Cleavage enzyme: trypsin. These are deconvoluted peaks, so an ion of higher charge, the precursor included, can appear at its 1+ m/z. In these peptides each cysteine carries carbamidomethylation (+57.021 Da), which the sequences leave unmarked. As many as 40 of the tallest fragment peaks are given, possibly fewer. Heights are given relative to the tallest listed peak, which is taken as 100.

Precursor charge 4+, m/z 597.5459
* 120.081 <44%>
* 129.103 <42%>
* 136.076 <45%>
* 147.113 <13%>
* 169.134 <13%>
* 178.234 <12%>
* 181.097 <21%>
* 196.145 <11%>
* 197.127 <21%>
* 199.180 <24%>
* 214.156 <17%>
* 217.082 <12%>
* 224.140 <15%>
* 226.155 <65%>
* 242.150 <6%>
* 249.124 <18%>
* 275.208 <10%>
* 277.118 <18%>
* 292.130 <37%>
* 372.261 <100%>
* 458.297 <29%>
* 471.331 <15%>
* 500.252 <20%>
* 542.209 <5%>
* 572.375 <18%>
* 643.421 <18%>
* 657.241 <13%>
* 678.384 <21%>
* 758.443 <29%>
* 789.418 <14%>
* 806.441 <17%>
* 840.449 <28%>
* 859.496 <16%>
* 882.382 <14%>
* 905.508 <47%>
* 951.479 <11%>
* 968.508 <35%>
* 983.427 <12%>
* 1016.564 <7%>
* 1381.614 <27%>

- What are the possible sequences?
  QLFEPKPVDDDDETDATVPKK
P(correct): 99%

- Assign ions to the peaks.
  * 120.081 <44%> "imm. F"
* 129.103 <42%> "y1-H2O"
* 136.076 <45%> "n/a"
* 147.113 <13%> "y1"
* 169.134 <13%> "n/a"
* 178.234 <12%> "n/a"
* 181.097 <21%> "n/a"
* 196.145 <11%> "n/a"
* 197.127 <21%> "n/a"
* 199.180 <24%> "n/a"
* 214.156 <17%> "a2"
* 217.082 <12%> "n/a"
* 224.140 <15%> "b2-H2O"
* 226.155 <65%> "n/a"
* 242.150 <6%> "b2"
* 249.124 <18%> "n/a"
* 275.208 <10%> "y2"
* 277.118 <18%> "n/a"
* 292.130 <37%> "n/a"
* 372.261 <100%> "y3"
* 458.297 <29%> "n/a"
* 471.331 <15%> "y4"
* 500.252 <20%> "b4-H2O"
* 542.209 <5%> "int. PVDDD"
* 572.375 <18%> "y5"
* 643.421 <18%> "y6"
* 657.241 <13%> "int. PVDDDD"
* 678.384 <21%> "n/a"
* 758.443 <29%> "y7"
* 789.418 <14%> "n/a"
* 806.441 <17%> "n/a"
* 840.449 <28%> "b7"
* 859.496 <16%> "y8"
* 882.382 <14%> "n/a"
* 905.508 <47%> "n/a"
* 951.479 <11%> "n/a"
* 968.508 <35%> "n/a"
* 983.427 <12%> "n/a"
* 1016.564 <7%> "n/a"
* 1381.614 <27%> "b12-H2O"